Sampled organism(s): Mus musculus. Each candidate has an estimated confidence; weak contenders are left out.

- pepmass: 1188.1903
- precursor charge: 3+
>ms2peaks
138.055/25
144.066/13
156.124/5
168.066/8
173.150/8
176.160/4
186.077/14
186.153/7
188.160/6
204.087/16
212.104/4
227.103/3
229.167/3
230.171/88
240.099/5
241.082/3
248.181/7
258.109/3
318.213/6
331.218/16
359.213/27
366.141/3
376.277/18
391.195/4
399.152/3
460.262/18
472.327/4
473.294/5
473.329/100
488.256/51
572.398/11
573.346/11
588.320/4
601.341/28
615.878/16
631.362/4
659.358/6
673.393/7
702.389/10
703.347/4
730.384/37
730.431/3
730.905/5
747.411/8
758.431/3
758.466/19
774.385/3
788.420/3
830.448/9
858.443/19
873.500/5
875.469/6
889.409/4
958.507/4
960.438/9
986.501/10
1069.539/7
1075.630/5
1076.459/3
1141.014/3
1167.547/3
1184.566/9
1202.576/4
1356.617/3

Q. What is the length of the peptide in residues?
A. It contains 24 residues.

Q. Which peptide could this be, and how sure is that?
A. {"[+229.1629]-EELEQQT[+79.9663]DGDC[+57.0215]DEEDDDK[+229.1629]DGEVPK[+229.1629]": 0.99}

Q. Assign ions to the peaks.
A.
y1: 376.277
y2: 473.329
y3: 572.398
y5: 758.466
y7++: 615.878
y8++: 673.393
y9++: 730.905
y10++: 788.420
y16++: 1141.014
b1: 359.213
b2: 488.256
b3: 601.341
b4: 730.384
b5: 858.443
b6: 986.501
b7-H3PO4: 1069.539
b8-H3PO4: 1184.566
b10-H3PO4: 1356.617
a1: 331.218
a2: 460.262
a3: 573.346
a4: 702.389
a5: 830.448
a6: 958.507
EQ-H2O internal: 240.099
EQ internal: 258.109
DK[+229.1629] internal: 473.294
DDK[+229.1629] internal: 588.320
K[+229.1629]DGE internal: 659.358
DDDK[+229.1629] internal: 703.347
intact tag: 230.171